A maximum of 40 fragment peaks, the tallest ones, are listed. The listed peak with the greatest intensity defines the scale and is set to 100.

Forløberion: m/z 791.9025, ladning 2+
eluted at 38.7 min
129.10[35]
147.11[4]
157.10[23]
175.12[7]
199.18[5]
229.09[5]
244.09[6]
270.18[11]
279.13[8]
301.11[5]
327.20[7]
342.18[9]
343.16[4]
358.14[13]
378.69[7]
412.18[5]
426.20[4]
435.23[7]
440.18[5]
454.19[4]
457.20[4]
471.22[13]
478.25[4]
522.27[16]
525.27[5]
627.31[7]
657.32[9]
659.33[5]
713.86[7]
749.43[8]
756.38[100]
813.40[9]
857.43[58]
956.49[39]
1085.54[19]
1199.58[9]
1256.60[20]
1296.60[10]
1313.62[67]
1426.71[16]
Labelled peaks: 756.38 is y6, 1313.62 is y12, 857.43 is y7, 956.49 is y8, 129.10 is a1, 157.10 is b1, 1256.60 is y11, 1085.54 is y9, 1426.71 is y13, 522.27 is y4, 358.14 is int GGNE, 270.18 is b2, 1296.60 is y12-NH3, 657.32 is y12 2+, 1199.58 is y10, 342.18 is int IGGN, 279.13 is y2, 327.20 is b3, 435.23 is y3, 713.86 is y13 2+, 627.31 is b6, 244.09 is int NE, 659.33 is y5, 301.11 is int GNE, 229.09 is int GGN, 478.25 is int PHSR, 343.16 is int NEV
Candidate: [Carbamyl]-IIGGNEVTPHSRPY
P(correct): 0.99
Next best: -
Matched intensity: 87%
Species: Homo sapiens
Residues the ladder does not order: P13-Y14

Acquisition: Organism: Homo sapiens. Conditions of this sample: clinical group: histologically normal; time: adult; material: natural killer cells; extract: basic reversed-phase peptide fractionation; method: basic reversed-phase fractionation, LTQ Orbitrap Elite; fraction: 13. Fragmented by HCD.